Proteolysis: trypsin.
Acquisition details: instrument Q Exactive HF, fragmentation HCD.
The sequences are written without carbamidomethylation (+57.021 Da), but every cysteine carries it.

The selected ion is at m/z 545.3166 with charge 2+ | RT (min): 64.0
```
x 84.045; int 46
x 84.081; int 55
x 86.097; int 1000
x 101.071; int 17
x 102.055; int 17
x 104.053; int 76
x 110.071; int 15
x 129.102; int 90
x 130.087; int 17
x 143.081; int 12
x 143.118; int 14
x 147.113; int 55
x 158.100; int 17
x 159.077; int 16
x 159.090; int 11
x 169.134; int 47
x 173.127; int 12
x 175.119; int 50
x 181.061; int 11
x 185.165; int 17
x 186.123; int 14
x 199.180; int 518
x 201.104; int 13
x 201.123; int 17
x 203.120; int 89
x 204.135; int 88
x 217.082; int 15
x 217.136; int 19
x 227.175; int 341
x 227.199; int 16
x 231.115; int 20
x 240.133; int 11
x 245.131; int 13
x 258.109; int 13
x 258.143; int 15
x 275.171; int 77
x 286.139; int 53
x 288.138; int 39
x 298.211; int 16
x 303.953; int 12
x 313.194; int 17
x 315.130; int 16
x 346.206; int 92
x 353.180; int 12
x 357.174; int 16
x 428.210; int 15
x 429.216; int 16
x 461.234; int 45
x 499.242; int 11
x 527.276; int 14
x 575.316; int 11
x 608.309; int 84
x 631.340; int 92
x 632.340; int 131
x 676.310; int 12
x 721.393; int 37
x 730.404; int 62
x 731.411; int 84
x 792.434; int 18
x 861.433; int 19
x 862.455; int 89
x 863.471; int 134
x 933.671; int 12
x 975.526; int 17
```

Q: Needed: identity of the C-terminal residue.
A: Arginine, R.

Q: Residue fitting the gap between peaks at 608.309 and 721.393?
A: Gap 113.084: leucine or isoleucine (L/I), residue mass 113.084.

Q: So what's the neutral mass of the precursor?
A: Subtract 1.00728 from the m/z and multiply the result by 2: 1088.619 Da.

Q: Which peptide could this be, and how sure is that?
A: LIAALGAYAAR - 0.90

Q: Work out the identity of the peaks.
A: y1 at 175.119, y6 at 608.309, y7 at 721.393, y8 at 792.434, y9 at 863.471, b2 at 227.175, b3 at 298.211, a2 at 199.180, internal-AA at 143.081, immonium L/I at 86.097
Apparently also in the isolation window: KQMRILMVGLDAAGK, charge 3, m/z 544.31; its peaks: y1 at 147.113, y2 at 204.135, y3 at 275.171, y4 at 346.206, y5 at 461.234, y7 at 631.340, y8 at 730.404